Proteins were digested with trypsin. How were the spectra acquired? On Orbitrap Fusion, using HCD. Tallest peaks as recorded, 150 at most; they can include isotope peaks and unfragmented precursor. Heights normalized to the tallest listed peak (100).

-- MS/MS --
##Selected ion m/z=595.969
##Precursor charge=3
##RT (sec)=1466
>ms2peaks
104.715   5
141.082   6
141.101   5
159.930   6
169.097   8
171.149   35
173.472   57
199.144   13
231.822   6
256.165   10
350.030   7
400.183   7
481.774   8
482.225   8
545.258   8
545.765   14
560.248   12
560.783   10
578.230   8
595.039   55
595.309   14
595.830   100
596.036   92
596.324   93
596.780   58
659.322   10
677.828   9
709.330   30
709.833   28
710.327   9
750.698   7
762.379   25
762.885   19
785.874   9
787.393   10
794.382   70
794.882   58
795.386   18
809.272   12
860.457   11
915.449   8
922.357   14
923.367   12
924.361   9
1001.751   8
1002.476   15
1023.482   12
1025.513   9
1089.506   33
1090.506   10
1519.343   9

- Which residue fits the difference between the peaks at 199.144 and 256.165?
  Subtraction gives 57.021, which matches the residue mass of glycine (G) (57.021).

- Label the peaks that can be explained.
  a2 (171.149), b2 (199.144), b3 (256.165), GIDN internal (400.183), y9^2 (545.258), y5 (659.322), y12^2 (709.330), y12^2 isotope (709.833), y14-CH4SO^2 (762.379), y14-CH4SO^2 isotope (762.885), y14-NH3^2 (785.874), y6 (787.393), y14^2 (794.382), y14^2 isotope (794.882), y14^2 2nd isotope (795.386), y7 (915.449), y8 (1002.476), y9-CH4SO (1025.513), y9 (1089.506), y9 isotope (1090.506)

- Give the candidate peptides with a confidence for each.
  - VVGIDNVSSQQM(ox)HTVR (confident, 99%)

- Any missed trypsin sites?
  None present.